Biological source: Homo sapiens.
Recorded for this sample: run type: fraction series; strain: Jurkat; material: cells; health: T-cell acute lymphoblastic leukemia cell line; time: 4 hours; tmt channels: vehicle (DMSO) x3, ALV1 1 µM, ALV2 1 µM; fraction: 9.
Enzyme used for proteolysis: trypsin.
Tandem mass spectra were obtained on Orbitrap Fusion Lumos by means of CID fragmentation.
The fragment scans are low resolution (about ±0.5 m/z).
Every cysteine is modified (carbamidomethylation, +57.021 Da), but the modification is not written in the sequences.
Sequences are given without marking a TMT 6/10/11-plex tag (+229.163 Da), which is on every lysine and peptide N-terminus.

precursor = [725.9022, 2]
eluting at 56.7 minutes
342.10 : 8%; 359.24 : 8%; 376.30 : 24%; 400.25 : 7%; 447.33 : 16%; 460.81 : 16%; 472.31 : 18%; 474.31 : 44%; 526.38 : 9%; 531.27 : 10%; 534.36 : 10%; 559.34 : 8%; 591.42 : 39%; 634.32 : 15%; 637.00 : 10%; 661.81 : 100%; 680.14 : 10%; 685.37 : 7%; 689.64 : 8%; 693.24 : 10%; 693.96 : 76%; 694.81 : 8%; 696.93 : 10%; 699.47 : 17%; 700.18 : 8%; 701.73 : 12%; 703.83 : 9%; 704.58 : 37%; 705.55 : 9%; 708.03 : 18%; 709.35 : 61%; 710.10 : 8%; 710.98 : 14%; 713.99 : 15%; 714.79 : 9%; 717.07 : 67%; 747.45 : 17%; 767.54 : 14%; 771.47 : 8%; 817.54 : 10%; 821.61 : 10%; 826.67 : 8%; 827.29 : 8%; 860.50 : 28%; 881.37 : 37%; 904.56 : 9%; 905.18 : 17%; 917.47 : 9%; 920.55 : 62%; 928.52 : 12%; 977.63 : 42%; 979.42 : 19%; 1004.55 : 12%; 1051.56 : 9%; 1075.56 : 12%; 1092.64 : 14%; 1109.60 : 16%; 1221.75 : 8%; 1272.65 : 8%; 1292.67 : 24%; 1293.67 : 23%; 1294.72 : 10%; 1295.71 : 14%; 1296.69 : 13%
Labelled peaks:
376.30: y1
447.33: y2
534.36: y3
591.42: y4
704.58: y5
817.54: y6
977.63: y7
1092.64: y8
359.24: b1
474.31: b2
634.32: b3
747.45: b4
860.50: b5
917.47: b6
1004.55: b7
1075.56: b8
400.25: y6-H2O^2+
717.07: prec-H2O^2+
705.55: y5 isotope
Best match: EDCLLGSAK - firm
Mods: only the fixed ones | Molecular formula: C56[13C]8H109N13[15N]2O20S | Matched intensity: 34% | Backbone bonds with an ion: 8 of 8 | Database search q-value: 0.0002 | From protein: HMG box transcription factor BBX (BBX, Q8WY36) | Taxon: Homo sapiens | Observed mass: 1449.790 Da